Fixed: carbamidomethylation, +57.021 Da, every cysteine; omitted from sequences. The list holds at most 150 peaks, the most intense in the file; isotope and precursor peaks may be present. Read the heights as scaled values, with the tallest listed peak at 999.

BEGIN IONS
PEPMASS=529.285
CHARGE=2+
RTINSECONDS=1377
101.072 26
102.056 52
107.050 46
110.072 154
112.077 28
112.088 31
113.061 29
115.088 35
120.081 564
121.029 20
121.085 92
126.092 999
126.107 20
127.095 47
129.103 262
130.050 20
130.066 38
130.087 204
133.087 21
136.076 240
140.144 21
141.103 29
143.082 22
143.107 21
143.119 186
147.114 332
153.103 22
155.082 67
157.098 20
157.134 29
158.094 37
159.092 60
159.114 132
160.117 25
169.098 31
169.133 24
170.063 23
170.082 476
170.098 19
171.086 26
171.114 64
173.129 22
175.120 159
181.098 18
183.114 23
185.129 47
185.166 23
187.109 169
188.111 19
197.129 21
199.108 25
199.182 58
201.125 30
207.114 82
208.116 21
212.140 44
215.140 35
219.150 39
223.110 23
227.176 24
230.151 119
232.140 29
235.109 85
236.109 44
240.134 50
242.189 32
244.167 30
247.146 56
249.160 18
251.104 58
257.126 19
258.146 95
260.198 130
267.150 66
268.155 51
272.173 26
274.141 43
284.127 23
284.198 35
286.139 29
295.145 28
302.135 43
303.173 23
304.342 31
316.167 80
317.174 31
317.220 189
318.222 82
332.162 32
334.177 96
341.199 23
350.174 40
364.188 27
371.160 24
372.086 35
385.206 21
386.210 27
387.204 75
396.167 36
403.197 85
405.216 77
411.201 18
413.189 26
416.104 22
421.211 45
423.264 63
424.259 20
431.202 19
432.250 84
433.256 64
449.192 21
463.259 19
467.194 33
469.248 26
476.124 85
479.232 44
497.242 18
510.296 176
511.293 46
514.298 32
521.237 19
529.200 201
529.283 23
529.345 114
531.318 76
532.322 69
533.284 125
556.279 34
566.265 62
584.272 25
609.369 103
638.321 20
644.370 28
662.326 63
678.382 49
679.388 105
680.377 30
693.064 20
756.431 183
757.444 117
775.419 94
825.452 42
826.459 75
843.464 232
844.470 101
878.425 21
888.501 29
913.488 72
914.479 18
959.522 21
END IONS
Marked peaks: 147.114 is y1 +K, 260.198 is y2 +I, 423.264 is y3 +Y, 510.296 is y4 +S, 609.369 is y5 +V, 756.431 is y6 +F, 843.464 is y7 +S, 302.135 is b2 +K[+86.0004]S, 129.103 is y1-H2O, 130.087 is y1-NH3, 242.189 is y2-H2O, 825.452 is y7-H2O, 284.127 is b2-H2O, 431.202 is b3-H2O, 187.109 is a1, 274.141 is a2, 421.211 is a3, 529.283 is p++, 316.167 is internal SFV-H2O, 332.162 is internal VSY-H2O, 334.177 is internal SFV, 350.174 is internal VSY, 364.188 is internal SYI, 463.259 is internal VSYI, 497.242 is internal FVSY, 120.081 is imm(F), 136.076 is imm(Y), 121.085 is imm(F) M+1, 188.111 is a1 M+1, 317.174 is internal SFV-H2O M+1, 424.259 is y3 M+1, 511.293 is y4 M+1, 757.444 is y6 M+1, 844.470 is y7 M+1
First choice: K[+86.0004]SFVSYIK
Posterior probability: 99%
Modifications: malonylation on K1
Calculated mass: 1056.5492 Da
Intensity explained: 34%
Bonds covered: 7 of 7
Precursor neutral mass: 1056.555 Da

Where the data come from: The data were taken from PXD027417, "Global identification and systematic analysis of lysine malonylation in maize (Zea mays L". Organism: Zea mays. Conditions of this sample: strain: Qingnong-11; material: young leaves; time: four-leaf stage; setting: greenhouse, 25 °C; extract: anti-malonyllysine antibody enrichment of tryptic peptides. The proteins had been digested by trypsin. These are HCD spectra acquired on Q Exactive Plus.